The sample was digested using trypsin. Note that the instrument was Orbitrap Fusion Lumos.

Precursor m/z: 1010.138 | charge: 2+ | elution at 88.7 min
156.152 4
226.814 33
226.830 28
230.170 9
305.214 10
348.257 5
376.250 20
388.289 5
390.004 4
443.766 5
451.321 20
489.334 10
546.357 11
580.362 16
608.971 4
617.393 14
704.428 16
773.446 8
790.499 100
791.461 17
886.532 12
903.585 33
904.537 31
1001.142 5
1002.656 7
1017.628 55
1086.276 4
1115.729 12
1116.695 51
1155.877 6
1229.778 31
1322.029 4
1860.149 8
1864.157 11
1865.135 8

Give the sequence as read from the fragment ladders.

The 2+ precursor at m/z 1010.138 corresponds to a neutral mass of 2018.261 Da.

y series | from C-terminus | start H2O + H+ (19.018):
y1 451.321: +432.303 = K(+304.21)
y2 580.362: +129.041 = E
y4 790.499: +210.137 = maybe L/I + P; order not shown
y5 903.585: +113.086 = L/I
y6 1002.656: +99.071 = V
y7 1115.729: +113.073 = L/I
Beyond the last y ion, up to the whole peptide (MH+): 903.54 = an unread stretch

b series, N-terminal residue first, counted from a proton (1.007):
b1 376.250: +375.243 = A with the terminal +304.21
b2 489.334: +113.084 = L/I
b3 546.357: +57.023 = G
b4 617.393: +71.036 = A
b5 704.428: +87.035 = S
b6 791.461: +87.033 = S
b7 904.537: +113.076 = L/I
b8 1017.628: +113.091 = L/I
b9 1116.695: +99.067 = V
b10 1229.778: +113.083 = L/I

From these steps alone: (tmtpro)-ALGASSLLVL[210.137 Da]EK(tmtpro). Leu and Ile weigh the same, so both are written L.

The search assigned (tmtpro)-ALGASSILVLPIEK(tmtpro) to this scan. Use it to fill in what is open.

PI weighs 210.137, for the gap of 210.137.
The peptide's calculated mass is 2018.264 Da.

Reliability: 99%
Peak labels: 451.321 is y1 | 580.362 is y2 | 790.499 is y4 | 903.585 is y5 | 1002.656 is y6 | 1115.729 is y7 | 376.250 is b1 | 489.334 is b2 | 546.357 is b3 | 617.393 is b4 | 704.428 is b5 | 791.461 is b6 | 904.537 is b7 | 1017.628 is b8 | 1116.695 is b9 | 1229.778 is b10 | 773.446 is b6-H2O | 886.532 is b7-H2O | 348.257 is a1 | 1001.142 is precursor-H2O^2 | 305.214 is tag ion